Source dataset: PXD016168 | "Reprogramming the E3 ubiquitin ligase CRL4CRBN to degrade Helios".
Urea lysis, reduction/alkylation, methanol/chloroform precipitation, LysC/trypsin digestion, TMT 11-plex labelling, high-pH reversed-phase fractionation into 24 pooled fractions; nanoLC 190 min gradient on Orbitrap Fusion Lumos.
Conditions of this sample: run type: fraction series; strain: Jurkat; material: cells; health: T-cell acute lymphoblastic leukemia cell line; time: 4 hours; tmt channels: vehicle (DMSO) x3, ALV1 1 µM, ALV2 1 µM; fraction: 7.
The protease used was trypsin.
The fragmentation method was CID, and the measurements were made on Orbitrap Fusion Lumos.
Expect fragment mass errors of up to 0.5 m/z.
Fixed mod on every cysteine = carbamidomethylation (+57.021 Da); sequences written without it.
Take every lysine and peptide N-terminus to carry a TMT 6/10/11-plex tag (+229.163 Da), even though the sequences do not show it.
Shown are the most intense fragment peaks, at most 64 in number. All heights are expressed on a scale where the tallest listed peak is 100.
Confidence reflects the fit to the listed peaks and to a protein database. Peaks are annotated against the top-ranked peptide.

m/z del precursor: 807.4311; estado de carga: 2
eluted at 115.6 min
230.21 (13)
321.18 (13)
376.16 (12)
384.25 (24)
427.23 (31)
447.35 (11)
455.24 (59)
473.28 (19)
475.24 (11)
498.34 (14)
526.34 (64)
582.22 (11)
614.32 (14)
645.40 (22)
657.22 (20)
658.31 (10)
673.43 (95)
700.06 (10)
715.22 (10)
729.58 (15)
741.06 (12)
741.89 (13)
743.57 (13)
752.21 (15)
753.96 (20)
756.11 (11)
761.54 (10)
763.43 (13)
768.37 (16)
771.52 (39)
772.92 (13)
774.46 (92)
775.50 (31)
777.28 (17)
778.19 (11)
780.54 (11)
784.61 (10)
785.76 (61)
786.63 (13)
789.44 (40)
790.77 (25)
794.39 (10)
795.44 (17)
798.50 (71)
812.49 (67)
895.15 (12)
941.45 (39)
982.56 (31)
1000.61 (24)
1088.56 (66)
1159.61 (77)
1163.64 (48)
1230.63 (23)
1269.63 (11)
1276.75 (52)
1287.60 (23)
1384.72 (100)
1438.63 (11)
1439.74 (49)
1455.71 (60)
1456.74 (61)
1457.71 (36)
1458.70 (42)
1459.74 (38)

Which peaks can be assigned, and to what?
y4	614.32
y6	812.49
y7	941.45
y8	1088.56
y9	1159.61
y10	1230.63
y11	1287.60
b2	384.25
b3	455.24
b4	526.34
b5	673.43
b8	1000.61
b9	1163.64
b10	1276.75
b11	1439.74
y2-NH3	321.18
y6-H2O	794.39
y6-NH3	795.44
y11-H2O	1269.63
b8-H2O	982.56
a3	427.23
a4	498.34
a5	645.40
precursor-H2O++	798.50

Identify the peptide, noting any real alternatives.
PGAAFEPTYIYR, probability 0.99

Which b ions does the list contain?
b2, b3, b4, b5, b8, b9, b10 and b11.